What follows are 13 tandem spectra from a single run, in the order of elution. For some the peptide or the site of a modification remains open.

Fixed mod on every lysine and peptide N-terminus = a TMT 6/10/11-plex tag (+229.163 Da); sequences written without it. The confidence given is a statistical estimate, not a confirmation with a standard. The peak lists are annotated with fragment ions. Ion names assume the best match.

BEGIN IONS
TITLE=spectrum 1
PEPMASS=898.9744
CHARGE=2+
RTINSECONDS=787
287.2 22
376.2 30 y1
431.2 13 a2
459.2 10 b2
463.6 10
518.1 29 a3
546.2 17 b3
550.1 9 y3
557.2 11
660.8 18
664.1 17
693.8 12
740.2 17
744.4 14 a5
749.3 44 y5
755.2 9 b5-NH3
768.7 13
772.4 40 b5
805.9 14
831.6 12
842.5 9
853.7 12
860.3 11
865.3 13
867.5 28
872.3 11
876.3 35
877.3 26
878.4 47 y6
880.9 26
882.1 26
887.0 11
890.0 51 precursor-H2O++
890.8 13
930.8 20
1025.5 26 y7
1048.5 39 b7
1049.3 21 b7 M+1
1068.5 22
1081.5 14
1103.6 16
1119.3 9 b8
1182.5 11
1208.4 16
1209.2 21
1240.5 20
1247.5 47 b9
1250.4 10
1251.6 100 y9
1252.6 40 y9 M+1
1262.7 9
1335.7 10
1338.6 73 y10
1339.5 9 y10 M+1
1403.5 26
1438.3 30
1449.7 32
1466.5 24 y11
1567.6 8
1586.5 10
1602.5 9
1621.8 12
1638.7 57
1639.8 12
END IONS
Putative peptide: TQSPEFEAQSSK
P(correct): 99%
Error: -0.9 ppm; Explained intensity: 49%; Backbone bonds with an ion: 9 of 11; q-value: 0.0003; Source protein: Zinc finger protein 768 (ZNF768, Q9H5H4); Location: 158-169; Observed mass: 1795.934 Da; Order taken from the database: P4-E5

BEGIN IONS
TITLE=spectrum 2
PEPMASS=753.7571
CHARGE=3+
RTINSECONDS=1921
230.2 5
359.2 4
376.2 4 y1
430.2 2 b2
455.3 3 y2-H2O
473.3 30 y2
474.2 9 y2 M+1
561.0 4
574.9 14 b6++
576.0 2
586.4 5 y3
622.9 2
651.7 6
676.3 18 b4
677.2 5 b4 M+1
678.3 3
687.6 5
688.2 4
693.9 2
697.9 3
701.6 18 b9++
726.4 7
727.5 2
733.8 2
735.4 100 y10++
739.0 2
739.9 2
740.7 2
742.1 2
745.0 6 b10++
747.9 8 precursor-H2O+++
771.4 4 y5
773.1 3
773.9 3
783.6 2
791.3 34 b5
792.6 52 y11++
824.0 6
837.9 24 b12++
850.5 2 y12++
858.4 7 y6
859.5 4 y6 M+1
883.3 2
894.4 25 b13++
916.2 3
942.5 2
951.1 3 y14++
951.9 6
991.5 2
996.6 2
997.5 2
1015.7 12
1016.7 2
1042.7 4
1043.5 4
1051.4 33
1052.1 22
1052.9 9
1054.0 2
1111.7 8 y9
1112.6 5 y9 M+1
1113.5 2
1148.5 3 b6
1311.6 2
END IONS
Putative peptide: EAMDDKPGVSGQLPK
P(correct): 99%
Error: -2.4 ppm; Explained intensity: 68%; Backbone bonds with an ion: 11 of 14; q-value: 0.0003; Source protein: Zinc finger and BTB domain-containing protein 21 (ZBTB21, Q9ULJ3); Location: 250-264; Observed mass: 2258.249 Da; Order taken from the database: P7-V9, G11-Q12

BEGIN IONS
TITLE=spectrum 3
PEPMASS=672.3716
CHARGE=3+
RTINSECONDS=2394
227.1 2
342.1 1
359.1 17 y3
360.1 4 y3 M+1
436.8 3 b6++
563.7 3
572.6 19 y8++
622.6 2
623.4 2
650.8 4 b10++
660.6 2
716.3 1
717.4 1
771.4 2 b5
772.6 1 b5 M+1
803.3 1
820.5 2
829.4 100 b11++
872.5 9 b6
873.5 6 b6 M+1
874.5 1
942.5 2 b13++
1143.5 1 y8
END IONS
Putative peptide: ILSEVTPDQSKPEN
P(correct): 90%
Error: -2.9 ppm; Explained intensity: 90%; Backbone bonds with an ion: 5 of 13; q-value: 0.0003; Source protein: Protein Mis18-beta (OIP5, O43482); Location: 216-229; Observed mass: 2014.093 Da; Order taken from the database: I1-V5, P7-S10, P12-E13

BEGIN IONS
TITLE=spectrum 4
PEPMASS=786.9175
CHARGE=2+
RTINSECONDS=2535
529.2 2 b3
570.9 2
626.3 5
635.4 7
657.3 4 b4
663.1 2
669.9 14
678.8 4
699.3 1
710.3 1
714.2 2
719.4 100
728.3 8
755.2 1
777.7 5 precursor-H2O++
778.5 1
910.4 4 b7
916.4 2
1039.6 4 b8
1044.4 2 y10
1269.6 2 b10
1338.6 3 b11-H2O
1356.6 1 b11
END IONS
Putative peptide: EGLQGPVETESVV
P(correct): 90%
Error: -2.6 ppm; Explained intensity: 15%; Backbone bonds with an ion: 6 of 12; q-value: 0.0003; Source protein: Solute carrier family 45 member 4 (SLC45A4, Q5BKX6); Location: 756-768; Observed mass: 1571.820 Da; Order taken from the database: E1-L3, G5-V7, T9-E10

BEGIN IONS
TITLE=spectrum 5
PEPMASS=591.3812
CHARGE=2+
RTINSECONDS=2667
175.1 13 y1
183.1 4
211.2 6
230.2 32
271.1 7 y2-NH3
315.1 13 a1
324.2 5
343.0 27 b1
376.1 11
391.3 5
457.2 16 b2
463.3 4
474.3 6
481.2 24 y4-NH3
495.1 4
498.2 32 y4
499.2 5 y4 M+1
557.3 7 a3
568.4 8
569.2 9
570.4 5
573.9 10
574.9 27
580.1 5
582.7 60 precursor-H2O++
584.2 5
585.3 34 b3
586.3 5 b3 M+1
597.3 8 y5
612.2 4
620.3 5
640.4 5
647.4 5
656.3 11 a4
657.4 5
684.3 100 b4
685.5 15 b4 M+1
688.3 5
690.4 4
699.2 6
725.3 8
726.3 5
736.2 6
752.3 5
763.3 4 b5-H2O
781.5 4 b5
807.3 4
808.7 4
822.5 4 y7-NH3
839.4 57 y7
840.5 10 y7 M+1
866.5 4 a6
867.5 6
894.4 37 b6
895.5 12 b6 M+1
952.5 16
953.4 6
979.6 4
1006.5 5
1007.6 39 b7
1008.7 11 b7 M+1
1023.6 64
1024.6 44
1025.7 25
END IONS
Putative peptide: LNQVPILR
P(correct): 99%
Error: -1.4 ppm; Explained intensity: 59%; Backbone bonds with an ion: 7 of 7; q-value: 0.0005; Source protein: Transcription factor TFIIIB component B'' homolog (BDP1, A6H8Y1); Location: 801-808; Observed mass: 1180.748 Da; Order taken from the database: none

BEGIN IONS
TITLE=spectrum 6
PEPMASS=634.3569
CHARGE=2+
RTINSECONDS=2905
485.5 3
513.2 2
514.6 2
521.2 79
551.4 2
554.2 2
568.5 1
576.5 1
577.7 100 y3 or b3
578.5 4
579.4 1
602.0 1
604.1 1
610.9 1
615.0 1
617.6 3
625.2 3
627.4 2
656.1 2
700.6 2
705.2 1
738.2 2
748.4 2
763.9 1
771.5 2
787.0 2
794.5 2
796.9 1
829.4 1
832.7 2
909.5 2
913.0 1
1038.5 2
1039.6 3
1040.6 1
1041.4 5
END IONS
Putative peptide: SLM[Oxidation]NNSK
P(correct): 25%
Observed mass: 1266.699 Da

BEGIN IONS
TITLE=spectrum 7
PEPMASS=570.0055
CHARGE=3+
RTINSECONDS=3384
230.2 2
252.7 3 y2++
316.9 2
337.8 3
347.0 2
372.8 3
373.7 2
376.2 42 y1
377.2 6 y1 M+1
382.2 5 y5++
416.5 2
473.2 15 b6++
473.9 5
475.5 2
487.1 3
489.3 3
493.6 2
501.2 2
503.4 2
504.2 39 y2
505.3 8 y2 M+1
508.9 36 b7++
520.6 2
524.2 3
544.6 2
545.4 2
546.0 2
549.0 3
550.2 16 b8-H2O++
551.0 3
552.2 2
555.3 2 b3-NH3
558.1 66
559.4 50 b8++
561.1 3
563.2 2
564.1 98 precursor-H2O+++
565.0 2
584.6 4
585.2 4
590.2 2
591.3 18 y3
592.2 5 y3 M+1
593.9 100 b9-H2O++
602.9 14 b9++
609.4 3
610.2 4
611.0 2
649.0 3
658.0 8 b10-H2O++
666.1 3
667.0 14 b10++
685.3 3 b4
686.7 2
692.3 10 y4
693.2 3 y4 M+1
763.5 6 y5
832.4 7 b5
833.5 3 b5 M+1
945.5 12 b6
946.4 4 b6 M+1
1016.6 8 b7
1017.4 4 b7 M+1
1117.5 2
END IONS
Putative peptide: NVELFIATSQK
P(correct): 99%
Error: -1.5 ppm; Explained intensity: 78%; Backbone bonds with an ion: 7 of 10; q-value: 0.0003; Source protein: Condensin-2 complex subunit H2 (NCAPH2, Q6IBW4); Location: 474-484; Observed mass: 1706.995 Da; Order taken from the database: N1-L4

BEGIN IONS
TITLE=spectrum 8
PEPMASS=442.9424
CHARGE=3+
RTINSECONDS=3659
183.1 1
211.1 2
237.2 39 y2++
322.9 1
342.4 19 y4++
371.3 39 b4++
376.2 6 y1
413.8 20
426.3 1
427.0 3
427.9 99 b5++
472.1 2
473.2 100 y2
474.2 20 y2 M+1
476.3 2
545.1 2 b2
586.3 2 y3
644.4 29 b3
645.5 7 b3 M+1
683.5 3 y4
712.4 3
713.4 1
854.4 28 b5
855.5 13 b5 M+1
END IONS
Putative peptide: WEVPLPK
P(correct): 90%
Error: -4.5 ppm; Explained intensity: 92%; Backbone bonds with an ion: 5 of 6; Observed mass: 1325.805 Da; Order taken from the database: W1-E2

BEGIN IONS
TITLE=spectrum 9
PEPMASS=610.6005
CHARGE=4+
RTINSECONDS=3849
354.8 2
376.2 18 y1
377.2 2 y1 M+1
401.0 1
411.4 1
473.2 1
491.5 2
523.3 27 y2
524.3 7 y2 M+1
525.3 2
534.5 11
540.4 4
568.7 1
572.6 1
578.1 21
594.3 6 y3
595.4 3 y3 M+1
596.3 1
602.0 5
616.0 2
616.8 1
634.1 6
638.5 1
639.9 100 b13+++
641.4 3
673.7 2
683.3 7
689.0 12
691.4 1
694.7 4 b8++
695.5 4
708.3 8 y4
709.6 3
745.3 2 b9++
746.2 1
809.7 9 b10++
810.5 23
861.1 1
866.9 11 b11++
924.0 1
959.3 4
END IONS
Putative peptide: KQETSWGLTEINAFK
P(correct): 99%
Error: -2.0 ppm; Explained intensity: 61%; Backbone bonds with an ion: 7 of 14; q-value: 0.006; Source protein: Peroxisomal ATPase PEX1 (PEX1, O43933); Location: 260-274; Observed mass: 2438.373 Da; Order taken from the database: K1-L8

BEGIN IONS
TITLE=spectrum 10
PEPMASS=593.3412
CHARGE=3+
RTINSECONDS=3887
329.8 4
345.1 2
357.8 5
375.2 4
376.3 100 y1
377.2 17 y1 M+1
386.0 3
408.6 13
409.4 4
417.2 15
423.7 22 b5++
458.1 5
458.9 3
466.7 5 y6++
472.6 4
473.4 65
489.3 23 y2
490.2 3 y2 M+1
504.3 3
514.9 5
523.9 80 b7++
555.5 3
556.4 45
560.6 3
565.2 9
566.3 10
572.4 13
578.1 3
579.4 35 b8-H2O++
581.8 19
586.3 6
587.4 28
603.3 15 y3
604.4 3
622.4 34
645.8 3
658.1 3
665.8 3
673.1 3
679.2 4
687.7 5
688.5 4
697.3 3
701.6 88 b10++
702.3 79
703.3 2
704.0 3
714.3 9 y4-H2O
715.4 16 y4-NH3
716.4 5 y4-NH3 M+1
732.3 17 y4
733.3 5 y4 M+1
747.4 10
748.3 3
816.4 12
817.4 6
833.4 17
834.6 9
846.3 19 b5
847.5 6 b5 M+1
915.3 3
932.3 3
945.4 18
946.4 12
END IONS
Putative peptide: QM[Oxidation]VLELSENLK
P(correct): 99%
Error: -2.4 ppm; Explained intensity: 47%; Backbone bonds with an ion: 5 of 10; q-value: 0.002; Source protein: CMP-N-acetylneuraminate-beta-galactosamide-alpha-2,3-sialyltransferase 1 (ST3GAL1, Q11201); Location: 41-51; Observed mass: 1777.002 Da; Order taken from the database: Q1-E5, L6-S7

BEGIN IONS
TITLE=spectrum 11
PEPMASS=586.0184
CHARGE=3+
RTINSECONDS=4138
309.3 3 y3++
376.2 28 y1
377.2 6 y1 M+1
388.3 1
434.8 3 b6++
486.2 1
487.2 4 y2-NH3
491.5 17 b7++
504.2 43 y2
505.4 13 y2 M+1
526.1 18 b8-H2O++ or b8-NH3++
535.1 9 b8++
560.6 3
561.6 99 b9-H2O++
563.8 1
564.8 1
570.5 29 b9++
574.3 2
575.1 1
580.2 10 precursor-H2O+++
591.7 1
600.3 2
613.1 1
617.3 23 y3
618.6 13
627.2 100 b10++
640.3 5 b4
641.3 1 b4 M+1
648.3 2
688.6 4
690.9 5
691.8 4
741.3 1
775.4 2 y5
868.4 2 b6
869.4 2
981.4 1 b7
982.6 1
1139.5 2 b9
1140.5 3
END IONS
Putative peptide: ELPAPMLSAIQK
P(correct): 99%
Error: -2.1 ppm; Explained intensity: 89%; Backbone bonds with an ion: 7 of 11; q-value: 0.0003; Source protein: Protein MMS22-like (MMS22L, Q6ZRQ5); Location: 985-996; Observed mass: 1755.033 Da; Order taken from the database: E1-A4, P5-M6

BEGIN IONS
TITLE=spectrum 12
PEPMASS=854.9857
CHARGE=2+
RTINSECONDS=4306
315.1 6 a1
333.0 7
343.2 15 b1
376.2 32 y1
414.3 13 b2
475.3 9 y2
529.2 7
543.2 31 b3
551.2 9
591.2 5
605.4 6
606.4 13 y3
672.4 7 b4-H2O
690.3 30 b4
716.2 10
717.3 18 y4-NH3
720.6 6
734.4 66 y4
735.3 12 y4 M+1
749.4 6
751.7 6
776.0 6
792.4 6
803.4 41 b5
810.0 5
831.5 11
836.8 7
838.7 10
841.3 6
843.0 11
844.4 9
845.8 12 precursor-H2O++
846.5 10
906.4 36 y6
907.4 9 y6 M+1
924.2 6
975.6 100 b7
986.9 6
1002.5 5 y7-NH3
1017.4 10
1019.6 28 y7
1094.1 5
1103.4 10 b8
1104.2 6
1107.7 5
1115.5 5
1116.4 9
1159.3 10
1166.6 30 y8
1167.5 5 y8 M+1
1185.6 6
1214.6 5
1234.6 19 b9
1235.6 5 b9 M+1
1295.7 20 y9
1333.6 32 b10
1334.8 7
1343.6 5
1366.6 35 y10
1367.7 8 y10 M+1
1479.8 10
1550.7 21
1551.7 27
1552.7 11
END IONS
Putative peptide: LAEFLGDQMVK
P(correct): 99%
Error: -3.9 ppm; Explained intensity: 68%; Backbone bonds with an ion: 9 of 10; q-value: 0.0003; Source protein: DNA polymerase epsilon catalytic subunit A (POLE, Q07864); Location: 1060-1070; Observed mass: 1707.957 Da; Order taken from the database: G6-D7

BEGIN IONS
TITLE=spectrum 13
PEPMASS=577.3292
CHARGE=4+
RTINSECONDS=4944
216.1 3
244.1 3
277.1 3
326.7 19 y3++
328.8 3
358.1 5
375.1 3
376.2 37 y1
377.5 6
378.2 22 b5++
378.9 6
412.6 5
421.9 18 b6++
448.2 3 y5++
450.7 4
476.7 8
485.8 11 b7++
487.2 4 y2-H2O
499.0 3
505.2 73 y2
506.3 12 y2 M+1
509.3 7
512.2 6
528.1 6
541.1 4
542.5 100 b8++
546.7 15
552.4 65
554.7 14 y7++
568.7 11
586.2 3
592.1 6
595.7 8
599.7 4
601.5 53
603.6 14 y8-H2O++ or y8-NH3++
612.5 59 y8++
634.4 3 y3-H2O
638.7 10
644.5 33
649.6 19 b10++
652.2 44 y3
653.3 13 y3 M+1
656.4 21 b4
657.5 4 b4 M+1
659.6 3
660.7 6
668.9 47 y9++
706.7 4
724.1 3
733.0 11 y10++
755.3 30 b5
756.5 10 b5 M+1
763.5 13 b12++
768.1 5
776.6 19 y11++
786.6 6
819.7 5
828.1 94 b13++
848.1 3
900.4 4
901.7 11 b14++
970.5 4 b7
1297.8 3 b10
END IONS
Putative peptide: VLTLVSQIDVNNEFEK
P(correct): 99%
Error: -2.5 ppm; Explained intensity: 70%; Backbone bonds with an ion: 12 of 15; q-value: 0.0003; Source protein: Nuclear pore complex protein Nup205 (NUP205, Q92621); Location: 186-201; Observed mass: 2305.288 Da; Order taken from the database: V1-L4

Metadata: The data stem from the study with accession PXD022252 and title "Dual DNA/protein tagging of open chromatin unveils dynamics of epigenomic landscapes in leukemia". Biological source: Homo sapiens. Experimental condition: material: nuclear lysate; extract: streptavidin enrichment of biotin-tagged chromatin proteins. Peptides were generated by digestion with trypsin. Instrument: LTQ Orbitrap; fragmentation: CID. Fragment m/z values are accurate only to about 0.5.